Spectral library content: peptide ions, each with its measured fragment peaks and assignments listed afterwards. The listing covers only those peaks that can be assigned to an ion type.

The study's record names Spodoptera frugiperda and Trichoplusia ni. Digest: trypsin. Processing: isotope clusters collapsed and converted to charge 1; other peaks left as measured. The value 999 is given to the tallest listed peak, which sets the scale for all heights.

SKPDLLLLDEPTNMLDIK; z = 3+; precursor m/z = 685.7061
1. 129.102|993 <y1-H2O>
2. 130.086|248 <y1-NH3>
3. 147.113|559 <y1>
4. 199.108|123 <b2-NH3>
5. 199.180|184 <internal LL-CO>
6. 201.123|356 <internal DL-CO>
7. 213.087|256 <internal PD>
8. 216.134|221 <b2>
9. 227.175|173 <internal LL>
10. 229.118|270 <internal DL>
11. 245.076|158 <internal DE>
12. 260.197|615 <y2>
13. 313.151|140 <internal PTN>
14. 326.171|666 <internal PDL>
15. 342.202|197 <internal DLL>
16. 375.224|195 <y3>
17. 439.255|481 <internal PDLL>
18. 444.191|155 <internal PTNM>
19. 488.309|149 <y4>
20. 552.338|292 <internal PDLLL>
21. 619.352|123 <y5>
22. 654.384|362 <b6>
23. 672.303|395 <internal PTNMLD>
24. 733.390|240 <y6>
25. 767.470|323 <b7>
26. 834.437|264 <y7>
27. 931.492|999 <y8>
28. 995.576|127 <b9>
29. 1175.568|159 <y10>
ID confidence: very high